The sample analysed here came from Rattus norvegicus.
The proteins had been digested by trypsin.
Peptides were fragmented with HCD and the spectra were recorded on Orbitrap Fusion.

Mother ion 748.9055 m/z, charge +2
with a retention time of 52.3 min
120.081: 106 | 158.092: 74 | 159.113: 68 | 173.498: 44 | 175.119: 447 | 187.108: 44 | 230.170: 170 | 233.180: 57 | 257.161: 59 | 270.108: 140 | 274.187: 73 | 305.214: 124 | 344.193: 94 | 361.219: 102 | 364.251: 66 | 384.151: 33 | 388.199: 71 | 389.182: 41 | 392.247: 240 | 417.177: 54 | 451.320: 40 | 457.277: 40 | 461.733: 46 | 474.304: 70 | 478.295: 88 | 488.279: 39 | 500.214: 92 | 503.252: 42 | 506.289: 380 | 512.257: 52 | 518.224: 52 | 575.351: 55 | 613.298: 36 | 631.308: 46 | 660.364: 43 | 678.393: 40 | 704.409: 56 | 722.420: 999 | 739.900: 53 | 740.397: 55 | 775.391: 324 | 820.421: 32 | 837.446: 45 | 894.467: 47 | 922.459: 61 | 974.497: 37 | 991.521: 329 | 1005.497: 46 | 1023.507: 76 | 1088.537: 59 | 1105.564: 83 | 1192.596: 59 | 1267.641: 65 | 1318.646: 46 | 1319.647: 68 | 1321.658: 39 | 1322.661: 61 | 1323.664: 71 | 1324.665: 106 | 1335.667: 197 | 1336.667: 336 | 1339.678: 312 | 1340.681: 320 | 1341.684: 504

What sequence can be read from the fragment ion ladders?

Precursor m/z 748.9055 at 2+ works out to 1495.796 Da neutral mass.

y-ion ladder, read starting at the C-terminus, from H2O plus a proton (19.018):
y1 175.119: +156.101 = R
y2 274.187: +99.068 = V
y3 361.219: +87.032 = S
y4 474.304: +113.085 = L/I
y5 575.351: +101.047 = T
y6 722.420: +147.069 = F
y7 837.446: +115.026 = D
y8 894.467: +57.021 = G
y9 991.521: +97.054 = P
y10 1105.564: +114.043 = N
Subtracting the last y ion from MH+: 391.24 = S with the terminal +304.21

The b ions, taken from the N-terminus, build up from a proton (1.007):
b1 392.247: +391.240 = S with the terminal +304.21
b2 506.289: +114.042 = N
b4 660.364: +154.075 = a gap (could be G + P, in either order)
b5 775.391: +115.027 = D
b6 922.459: +147.068 = F
b7 1023.507: +101.048 = T

Record: peptide (+304.21)-SNPGDFTLSVR, matched; mass 1495.796 Da, calculated. The ladders do not distinguish L from I.

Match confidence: 99%
Assignments:
| m/z | ion |
|---|---|
| 175.119 | y1 |
| 274.187 | y2 |
| 361.219 | y3 |
| 474.304 | y4 |
| 575.351 | y5 |
| 722.420 | y6 |
| 837.446 | y7 |
| 894.467 | y8 |
| 991.521 | y9 |
| 1105.564 | y10 |
| 392.247 | b1 |
| 506.289 | b2 |
| 660.364 | b4 |
| 775.391 | b5 |
| 922.459 | b6 |
| 1023.507 | b7 |
| 158.092 | y1-17 |
| 257.161 | y2-17 |
| 344.193 | y3-17 |
| 457.277 | y4-17 |
| 704.409 | y6-18 |
| 820.421 | y7-17 |
| 974.497 | y9-17 |
| 1088.537 | y10-17 |
| 488.279 | b2-18 |
| 1005.497 | b7-18 |
| 364.251 | a1 |
| 478.295 | a2 |
| 739.900 | p-18^2+ |
| 740.397 | p-17^2+ |
| 159.113 | int SV-28 |
| 187.108 | int SV |
| 270.108 | int PGD |
| 384.151 | int NPGD |
| 417.177 | int PGDF |
| 518.224 | int PGDFT |
| 631.308 | int PGDFTL |
| 120.081 | F immonium |
| 305.214 | whole tag |